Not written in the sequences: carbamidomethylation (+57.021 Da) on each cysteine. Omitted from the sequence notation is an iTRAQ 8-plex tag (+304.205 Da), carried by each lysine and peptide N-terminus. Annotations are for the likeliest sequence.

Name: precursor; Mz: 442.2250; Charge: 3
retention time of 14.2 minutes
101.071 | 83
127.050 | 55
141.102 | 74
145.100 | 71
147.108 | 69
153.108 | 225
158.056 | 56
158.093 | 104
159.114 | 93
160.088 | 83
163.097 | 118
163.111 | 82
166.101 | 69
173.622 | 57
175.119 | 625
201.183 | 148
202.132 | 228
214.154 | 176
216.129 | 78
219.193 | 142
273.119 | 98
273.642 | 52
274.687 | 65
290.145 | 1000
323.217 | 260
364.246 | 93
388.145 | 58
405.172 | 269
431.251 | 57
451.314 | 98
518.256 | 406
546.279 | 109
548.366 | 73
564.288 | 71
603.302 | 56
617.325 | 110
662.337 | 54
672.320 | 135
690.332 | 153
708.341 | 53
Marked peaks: {"y1 +R": 175.119, "y2 +D": 290.145, "y3 +D": 405.172, "y4 +L": 518.256, "y5 +V": 617.325, "b3 +SGD": 564.288, "b5 +GS": 708.341, "y1-NH3": 158.093, "y2-NH3": 273.119, "y3-NH3": 388.145, "b2-H2O": 431.251, "b3-H2O": 546.279, "b4-H2O": 603.302, "b5-H2O": 690.332, "a1": 364.246}
Top hit: SGDGSVLDDR
P(correct): 0.99
Modifications: only the fixed ones
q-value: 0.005
Protein: Phycocyanin beta subunit (cpcB1, B0JHB5)
Position in protein: 99-108
Taxon: Microcystis aeruginosa
Measured neutral mass: 1323.653 Da
Specificity: one end was not made by the enzyme
Residues the ladder does not order: S1-D3, G4-S5

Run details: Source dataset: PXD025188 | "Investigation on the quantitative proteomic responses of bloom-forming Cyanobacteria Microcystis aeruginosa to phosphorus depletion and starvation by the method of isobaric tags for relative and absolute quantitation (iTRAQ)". The sample analysed here came from Microcystis aeruginosa. Sample conditions: strain: FACHB-905; material: cells; medium: BG-11 with varied phosphorus; time: 7 days; mixed conditions: phosphorus 5.4 mg/L (2 replicates), 0.054 mg/L (3 replicates), 0 mg/L (3 replicates); fraction: SCX fraction 6. Proteins were proteolysed with trypsin. MS2 spectra: HCD, acquired on Q Exactive HF.